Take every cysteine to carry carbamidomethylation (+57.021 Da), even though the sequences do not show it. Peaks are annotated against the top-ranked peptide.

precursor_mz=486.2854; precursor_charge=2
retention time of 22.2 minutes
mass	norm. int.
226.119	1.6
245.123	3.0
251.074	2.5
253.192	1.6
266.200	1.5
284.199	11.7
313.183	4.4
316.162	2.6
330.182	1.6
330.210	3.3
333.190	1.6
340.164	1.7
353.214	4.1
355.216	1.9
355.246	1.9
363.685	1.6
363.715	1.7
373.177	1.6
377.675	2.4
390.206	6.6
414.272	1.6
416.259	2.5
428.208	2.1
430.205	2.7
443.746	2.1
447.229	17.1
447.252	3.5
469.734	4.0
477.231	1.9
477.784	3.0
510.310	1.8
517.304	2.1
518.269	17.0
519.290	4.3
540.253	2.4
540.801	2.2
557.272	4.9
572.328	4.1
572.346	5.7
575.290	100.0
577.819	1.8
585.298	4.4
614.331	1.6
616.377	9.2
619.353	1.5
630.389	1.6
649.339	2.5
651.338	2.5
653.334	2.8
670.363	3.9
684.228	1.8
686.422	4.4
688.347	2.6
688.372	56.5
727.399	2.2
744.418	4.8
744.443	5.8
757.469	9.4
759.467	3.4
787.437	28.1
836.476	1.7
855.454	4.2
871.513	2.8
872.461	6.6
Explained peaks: y3 +ASR at 333.190 | y4 +G at 390.206 | y5 +G at 447.229 | y6 +A at 518.269 | y7 +G at 575.290 | y8 +L at 688.372 | y9 +V at 787.437 | b3 +ALV at 284.199 | y2-NH3 at 245.123 | y3-NH3 at 316.162 | y4-NH3 at 373.177 | y5-NH3 at 430.205 | y7-H2O at 557.272 | y8-H2O at 670.363
Best hit: ALVLGAGGASR, 0.99
Modifications: none; Error: +0.3 ppm; Cleavages seen: 7 of 10; Precursor neutral mass: 970.556 Da

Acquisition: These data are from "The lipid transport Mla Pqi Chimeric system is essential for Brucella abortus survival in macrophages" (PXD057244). Taxon: Brucella abortus. Conditions of this sample: material: cell lysate; extract: Strep-tag affinity pull-down of MpcA (MagStrep XT beads). Enzyme: trypsin. The data come from timsTOF Pro.